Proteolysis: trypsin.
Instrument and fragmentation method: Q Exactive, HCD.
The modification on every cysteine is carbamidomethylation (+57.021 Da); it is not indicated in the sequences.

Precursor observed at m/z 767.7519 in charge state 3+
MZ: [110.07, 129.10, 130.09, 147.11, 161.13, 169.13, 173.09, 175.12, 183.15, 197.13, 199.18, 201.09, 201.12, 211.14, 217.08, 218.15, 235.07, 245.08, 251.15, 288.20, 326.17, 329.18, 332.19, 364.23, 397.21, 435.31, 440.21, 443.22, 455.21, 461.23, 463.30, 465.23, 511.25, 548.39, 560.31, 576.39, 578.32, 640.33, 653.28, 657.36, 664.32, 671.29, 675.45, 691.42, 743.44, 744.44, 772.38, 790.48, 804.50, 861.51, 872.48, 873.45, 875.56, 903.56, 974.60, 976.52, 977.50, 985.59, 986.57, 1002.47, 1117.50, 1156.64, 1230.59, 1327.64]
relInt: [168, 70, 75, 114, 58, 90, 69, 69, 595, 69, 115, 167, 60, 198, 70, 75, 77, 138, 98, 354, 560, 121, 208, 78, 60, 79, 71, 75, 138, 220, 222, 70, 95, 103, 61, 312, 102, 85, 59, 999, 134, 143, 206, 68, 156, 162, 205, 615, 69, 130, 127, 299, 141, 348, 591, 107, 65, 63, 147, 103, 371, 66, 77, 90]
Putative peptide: VLLHLVDIAPIDETDPVENAK 0.99
Modified residues: none; Calculated mass: 2300.2264 Da; Intensity explained: 76%; Backbone bonds with an ion: 16 of 20; Residues the ladder does not order: V1-H4, E13-T14
Annotated peaks: [(110.07, "imm. H"), (129.10, "y1-H2O"), (130.09, "y1-NH3"), (147.11, "y1"), (169.13, "internal PV-CO"), (183.15, "internal PI-CO"), (197.13, "internal PV"), (201.12, "y2-NH3"), (211.14, "internal PI"), (217.08, "internal TD"), (218.15, "y2"), (245.08, "internal DE"), (251.15, "internal LH"), (326.17, "internal PID"), (329.18, "y6²⁺"), (332.19, "y3"), (364.23, "internal LLH"), (397.21, "internal DIAP"), (435.31, "a4"), (440.21, "internal PVEN"), (443.22, "y4-H2O"), (455.21, "internal PIDE"), (461.23, "y4"), (463.30, "b4"), (511.25, "internal PVENA"), (548.39, "a5"), (560.31, "y5"), (576.39, "b5"), (640.33, "y6-NH3"), (657.36, "y6"), (664.32, "y12²⁺"), (671.29, "internal PIDETD"), (675.45, "b6"), (772.38, "y7"), (790.48, "b7"), (903.56, "b8"), (974.60, "b9"), (976.52, "b18-H2O²⁺"), (1002.47, "y9"), (1117.50, "y10"), (1230.59, "y11"), (1327.64, "y12")]